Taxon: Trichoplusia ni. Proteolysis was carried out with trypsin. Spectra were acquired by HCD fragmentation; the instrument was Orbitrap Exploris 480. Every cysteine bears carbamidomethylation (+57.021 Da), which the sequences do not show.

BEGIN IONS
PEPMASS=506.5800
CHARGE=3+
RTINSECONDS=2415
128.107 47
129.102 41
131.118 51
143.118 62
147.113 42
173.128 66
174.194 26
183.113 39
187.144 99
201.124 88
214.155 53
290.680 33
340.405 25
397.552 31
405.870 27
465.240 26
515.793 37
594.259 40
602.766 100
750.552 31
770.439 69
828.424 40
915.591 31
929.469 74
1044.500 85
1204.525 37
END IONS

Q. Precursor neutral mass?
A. 1516.718 Da; that is (m/z − 1.00728) times 3.

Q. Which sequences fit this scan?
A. VTLCDTSQTHLDK (near certain, 99%)

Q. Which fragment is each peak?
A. 129.102 [y1-H2O], 147.113 [y1], 173.128 [a2], 183.113 [b2-H2O], 201.124 [b2], 465.240 [y8²⁺], 594.259 [y10-NH3²⁺], 602.766 [y10²⁺], 828.424 [y7], 929.469 [y8], 1044.500 [y9], 1204.525 [y10]